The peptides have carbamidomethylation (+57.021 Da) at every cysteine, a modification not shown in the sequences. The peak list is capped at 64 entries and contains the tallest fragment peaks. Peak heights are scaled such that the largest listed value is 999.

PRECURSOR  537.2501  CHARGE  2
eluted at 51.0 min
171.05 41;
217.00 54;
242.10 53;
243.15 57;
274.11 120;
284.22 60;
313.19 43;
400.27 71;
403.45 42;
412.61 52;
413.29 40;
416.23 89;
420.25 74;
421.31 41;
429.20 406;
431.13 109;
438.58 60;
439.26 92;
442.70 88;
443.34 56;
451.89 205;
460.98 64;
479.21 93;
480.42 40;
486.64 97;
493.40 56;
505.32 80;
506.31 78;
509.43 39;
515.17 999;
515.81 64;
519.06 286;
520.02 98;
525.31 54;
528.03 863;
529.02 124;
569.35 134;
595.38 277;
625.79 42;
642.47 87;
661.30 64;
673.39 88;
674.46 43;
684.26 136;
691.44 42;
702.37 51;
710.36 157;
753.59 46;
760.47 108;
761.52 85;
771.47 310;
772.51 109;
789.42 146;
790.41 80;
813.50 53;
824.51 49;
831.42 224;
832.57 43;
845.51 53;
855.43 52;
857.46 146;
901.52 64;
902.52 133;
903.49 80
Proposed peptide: unidentified
Observed mass: 1072.486 Da

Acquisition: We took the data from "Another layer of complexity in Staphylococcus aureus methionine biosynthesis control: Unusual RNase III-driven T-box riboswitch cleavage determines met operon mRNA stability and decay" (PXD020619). In terms of species, the sample is from Staphylococcus aureus subsp. aureus str. Newman. Protease used: trypsin. MS/MS fragmentation: CID. Fragment tolerance: 0.5 m/z.